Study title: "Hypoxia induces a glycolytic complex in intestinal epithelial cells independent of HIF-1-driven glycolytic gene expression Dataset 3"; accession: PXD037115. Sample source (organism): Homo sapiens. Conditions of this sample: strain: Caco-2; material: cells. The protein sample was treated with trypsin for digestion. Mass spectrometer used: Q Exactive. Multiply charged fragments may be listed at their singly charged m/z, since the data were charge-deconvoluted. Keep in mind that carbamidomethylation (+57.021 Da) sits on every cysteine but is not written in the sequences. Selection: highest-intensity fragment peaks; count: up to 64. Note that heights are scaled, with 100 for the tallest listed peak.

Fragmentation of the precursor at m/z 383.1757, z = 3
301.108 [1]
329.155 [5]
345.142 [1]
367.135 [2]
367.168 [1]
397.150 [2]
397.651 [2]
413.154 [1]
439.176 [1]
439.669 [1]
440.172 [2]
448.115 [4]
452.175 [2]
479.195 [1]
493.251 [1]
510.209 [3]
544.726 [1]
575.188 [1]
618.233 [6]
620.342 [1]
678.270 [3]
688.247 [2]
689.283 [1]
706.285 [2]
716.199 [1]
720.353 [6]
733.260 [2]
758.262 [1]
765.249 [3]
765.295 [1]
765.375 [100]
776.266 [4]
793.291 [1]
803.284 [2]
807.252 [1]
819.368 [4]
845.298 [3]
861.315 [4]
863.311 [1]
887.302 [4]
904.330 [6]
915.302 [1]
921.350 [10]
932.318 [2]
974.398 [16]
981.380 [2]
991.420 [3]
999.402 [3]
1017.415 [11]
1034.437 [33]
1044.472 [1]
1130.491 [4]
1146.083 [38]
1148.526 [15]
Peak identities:
- y4, 493.25
- y6 +D[Cation:Ca]F, 793.29
- y6++, 397.15
- y7 +Q, 921.35
- y8 +L, 1034.44
- y3-NH3, 329.16
- y6-NH3, 776.27
- y7-NH3, 904.33
- y7-H2O++, 452.18
- y8-NH3, 1017.42
- int. D[Cation:Ca]FF, 448.12
Candidates:
  LLQDFFNGR and a calcium ion in place of two protons (+37.947 Da), position not fixed by the fragments | 90%
From protein: Heat shock 70 kDa protein 1A (HSPA1A, P0DMV8) | Measured neutral mass: 1146.505 Da